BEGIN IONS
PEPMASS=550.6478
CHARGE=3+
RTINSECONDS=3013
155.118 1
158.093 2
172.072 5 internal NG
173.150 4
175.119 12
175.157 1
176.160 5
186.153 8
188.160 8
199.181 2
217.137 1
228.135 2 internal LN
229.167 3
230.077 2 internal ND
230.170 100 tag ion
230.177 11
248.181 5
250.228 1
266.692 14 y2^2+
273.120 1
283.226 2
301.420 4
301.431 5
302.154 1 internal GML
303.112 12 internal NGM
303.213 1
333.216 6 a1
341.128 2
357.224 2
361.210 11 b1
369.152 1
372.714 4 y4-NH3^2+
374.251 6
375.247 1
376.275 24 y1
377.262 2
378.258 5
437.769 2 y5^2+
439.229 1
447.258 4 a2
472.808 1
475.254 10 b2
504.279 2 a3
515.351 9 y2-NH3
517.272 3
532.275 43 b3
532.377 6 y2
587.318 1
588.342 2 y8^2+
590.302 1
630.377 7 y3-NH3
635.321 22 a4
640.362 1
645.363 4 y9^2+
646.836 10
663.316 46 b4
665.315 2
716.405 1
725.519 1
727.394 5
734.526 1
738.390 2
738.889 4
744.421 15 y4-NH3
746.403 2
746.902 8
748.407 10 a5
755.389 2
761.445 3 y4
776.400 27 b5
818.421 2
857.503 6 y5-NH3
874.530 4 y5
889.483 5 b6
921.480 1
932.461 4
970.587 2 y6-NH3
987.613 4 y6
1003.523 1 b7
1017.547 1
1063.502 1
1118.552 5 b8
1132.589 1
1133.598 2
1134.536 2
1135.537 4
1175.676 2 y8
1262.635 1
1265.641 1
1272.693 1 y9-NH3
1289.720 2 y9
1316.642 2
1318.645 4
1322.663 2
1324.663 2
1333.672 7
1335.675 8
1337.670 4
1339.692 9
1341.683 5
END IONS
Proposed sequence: [TMT6plex]-MNGMLLNDRK[TMT6plex]
Estimated confidence: 99%
Other possibilities: n/a
PTMs: a TMT 6/10/11-plex tag on the N-terminus and a TMT 6/10/11-plex tag on K10
Calculated monoisotopic mass: 1648.9159 Da
Matched intensity: 67%
Stretches of unproven order: none

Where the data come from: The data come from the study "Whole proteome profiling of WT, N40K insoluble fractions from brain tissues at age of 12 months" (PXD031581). Sample: Mus musculus. The sample: run type: fraction series; material: hippocampus; time: 12 months of age; extract: RIPA-insoluble fraction (8 M urea, 2% SDS); tmt mix: wild type and N40K transgenic; fraction: 25. Protein cleavage by trypsin. Mass spectrometer Q Exactive HF, fragmentation HCD.